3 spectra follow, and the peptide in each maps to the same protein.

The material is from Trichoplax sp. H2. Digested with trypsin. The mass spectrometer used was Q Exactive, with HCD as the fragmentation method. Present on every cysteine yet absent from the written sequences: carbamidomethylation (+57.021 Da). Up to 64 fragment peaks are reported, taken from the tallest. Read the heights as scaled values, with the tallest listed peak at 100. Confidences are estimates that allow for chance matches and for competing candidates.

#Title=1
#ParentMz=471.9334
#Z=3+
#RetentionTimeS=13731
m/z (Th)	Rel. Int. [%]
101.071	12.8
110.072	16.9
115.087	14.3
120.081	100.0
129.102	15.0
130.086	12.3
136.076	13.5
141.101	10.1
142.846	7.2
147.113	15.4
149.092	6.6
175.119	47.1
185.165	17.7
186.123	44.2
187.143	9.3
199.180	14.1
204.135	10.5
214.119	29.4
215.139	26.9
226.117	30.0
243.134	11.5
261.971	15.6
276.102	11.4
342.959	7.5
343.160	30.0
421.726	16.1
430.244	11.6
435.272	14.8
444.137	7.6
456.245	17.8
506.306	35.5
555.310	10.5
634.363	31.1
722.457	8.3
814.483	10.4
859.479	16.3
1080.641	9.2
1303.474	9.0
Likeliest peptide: NVEIVPQQAFLR
Conf.: 0.99
Annotation: immonium Q (101.071), immonium F (120.081), y1 (175.119), a2 (186.123), b2 (214.119), internal EI-28 (215.139), internal PQ (226.117), internal EI (243.134), b3 (343.160), y7-17(2+) (421.726), y7(2+) (430.244), y3 (435.272), b4 (456.245), y4 (506.306), b5 (555.310), y5 (634.363), y7 (859.479)

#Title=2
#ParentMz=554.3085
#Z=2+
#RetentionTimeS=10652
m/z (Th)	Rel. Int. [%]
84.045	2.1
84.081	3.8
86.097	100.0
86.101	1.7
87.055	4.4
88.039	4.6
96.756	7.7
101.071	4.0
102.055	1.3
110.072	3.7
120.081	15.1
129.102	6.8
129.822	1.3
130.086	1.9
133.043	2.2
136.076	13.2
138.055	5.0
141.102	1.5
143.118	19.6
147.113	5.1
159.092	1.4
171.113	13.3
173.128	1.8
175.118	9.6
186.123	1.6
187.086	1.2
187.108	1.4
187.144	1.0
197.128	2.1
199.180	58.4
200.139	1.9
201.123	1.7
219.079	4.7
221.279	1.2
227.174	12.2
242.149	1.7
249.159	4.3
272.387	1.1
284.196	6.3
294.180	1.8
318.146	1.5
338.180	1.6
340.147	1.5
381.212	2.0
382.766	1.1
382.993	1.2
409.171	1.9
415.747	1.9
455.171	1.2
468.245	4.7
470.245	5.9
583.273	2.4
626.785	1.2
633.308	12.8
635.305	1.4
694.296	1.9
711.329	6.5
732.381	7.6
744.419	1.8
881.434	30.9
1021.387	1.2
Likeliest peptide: LIGLQDSSFK
Conf.: 0.99
Annotation: immonium Q-17 (84.045), immonium K-17 (84.081), immonium L/I (86.097), immonium D (88.039), immonium Q (101.071), immonium F (120.081), y1-18 (129.102), y1-17 (130.086), internal IG-28 (143.118), y1 (147.113), internal IG (171.113), a2 (199.180), b2 (227.174), internal LQ (242.149), b3 (284.196), y2 (294.180), y3 (381.212), y4 (468.245), y5 (583.273), y6-17 (694.296), y6 (711.329), y8 (881.434)

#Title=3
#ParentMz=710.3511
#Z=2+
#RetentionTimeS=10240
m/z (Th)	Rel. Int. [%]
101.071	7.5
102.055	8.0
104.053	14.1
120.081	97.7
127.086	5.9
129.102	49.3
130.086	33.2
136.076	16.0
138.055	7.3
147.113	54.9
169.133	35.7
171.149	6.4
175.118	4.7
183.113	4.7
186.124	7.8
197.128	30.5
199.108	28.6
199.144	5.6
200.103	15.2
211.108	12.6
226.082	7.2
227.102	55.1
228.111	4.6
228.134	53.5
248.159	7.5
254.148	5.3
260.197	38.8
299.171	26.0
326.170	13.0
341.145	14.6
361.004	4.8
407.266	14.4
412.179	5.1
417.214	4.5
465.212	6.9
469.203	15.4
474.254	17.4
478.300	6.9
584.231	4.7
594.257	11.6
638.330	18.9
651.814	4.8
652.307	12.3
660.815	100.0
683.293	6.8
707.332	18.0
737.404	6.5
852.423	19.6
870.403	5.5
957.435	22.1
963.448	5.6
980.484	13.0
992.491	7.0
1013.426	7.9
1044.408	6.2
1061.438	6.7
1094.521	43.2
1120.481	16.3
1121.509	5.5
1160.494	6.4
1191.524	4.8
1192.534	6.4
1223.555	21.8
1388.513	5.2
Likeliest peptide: VPENQDVCAFIK
Conf.: 0.99
Annotation: immonium Q (101.071), immonium E (102.055), immonium F (120.081), y1-18 (129.102), y1-17 (130.086), y1 (147.113), a2 (169.133), b2 (197.128), internal PE-28 (199.108), internal PE (227.102), y2 (260.197), b3 (326.170), internal PEN (341.145), y3 (407.266), internal PENQ (469.203), y4 (478.300), internal PENQD (584.231), y5 (638.330), y11-18(2+) (651.814), y11-17(2+) (652.307), y11(2+) (660.815), b6 (683.293), y6 (737.404), y7 (852.423), y8-17 (963.448), y8 (980.484), b9 (1013.426), y9 (1094.521), b10 (1160.494), y10 (1223.555)
Probably mixed in: INAYSYLECSAK (2+), giving b2 (228.134), b3 (299.171), y4 (465.212), y6 (707.332), y7 (870.403), y8 (957.435), y10 (1191.524)

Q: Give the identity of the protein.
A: Dolichyl-diphosphooligosaccharide--protein glycosyltransferase subunit 2 (TRIADDRAFT_64329, B3SAA0, Trichoplax adhaerens).

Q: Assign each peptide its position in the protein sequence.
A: VPENQDVCAFIK (64-75), LIGLQDSSFK (358-367), NVEIVPQQAFLR (427-438).

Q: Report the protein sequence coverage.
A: Sequence coverage is 5% (34 of 634 residues).